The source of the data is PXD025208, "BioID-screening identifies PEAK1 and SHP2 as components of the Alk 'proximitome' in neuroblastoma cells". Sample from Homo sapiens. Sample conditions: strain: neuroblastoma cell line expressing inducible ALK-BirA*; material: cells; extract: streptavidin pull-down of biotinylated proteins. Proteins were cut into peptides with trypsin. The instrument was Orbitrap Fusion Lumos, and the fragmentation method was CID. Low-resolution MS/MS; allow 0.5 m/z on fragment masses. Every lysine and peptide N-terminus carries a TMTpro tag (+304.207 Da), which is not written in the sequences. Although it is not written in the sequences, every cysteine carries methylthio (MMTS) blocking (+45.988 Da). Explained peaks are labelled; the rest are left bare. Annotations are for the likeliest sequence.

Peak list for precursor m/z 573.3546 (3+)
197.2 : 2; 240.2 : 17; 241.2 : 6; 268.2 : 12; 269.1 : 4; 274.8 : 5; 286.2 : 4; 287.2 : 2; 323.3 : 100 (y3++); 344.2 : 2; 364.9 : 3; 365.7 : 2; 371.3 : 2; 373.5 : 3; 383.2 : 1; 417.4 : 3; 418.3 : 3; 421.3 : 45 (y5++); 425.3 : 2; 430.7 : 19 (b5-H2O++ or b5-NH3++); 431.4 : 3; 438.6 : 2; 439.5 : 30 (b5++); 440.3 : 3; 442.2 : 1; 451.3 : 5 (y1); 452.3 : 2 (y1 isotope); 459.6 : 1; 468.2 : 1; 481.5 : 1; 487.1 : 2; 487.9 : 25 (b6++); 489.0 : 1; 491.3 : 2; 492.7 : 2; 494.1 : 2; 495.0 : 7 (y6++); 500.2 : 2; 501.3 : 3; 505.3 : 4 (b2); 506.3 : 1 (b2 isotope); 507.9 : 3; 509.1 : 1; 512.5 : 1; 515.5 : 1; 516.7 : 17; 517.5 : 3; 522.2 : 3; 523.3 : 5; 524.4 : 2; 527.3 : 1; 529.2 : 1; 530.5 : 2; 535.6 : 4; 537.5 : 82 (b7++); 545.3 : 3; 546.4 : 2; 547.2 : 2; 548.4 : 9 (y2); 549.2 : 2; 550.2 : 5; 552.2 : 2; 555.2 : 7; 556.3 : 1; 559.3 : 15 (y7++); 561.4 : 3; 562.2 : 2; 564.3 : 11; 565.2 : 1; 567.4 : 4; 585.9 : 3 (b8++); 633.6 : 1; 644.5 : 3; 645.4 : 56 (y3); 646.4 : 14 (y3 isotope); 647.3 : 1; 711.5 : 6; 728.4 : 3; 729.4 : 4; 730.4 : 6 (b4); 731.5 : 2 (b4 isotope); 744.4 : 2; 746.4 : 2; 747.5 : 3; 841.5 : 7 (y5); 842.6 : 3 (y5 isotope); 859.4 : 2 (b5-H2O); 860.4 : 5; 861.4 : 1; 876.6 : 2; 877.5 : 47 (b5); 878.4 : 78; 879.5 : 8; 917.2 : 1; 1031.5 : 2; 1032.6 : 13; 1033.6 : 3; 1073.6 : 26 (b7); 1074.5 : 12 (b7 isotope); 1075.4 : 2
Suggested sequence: SIPQFPVPPK
Reliability: 99%
Could also be: none
Calculated mass: 1717.0424 Da | Precursor error: -0.2 ppm | Matched intensity: 62% | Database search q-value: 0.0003 | Protein: Protein NPAT (NPAT, Q14207) | Location: 981-990 | Species: Homo sapiens | Observed mass: 1717.042 Da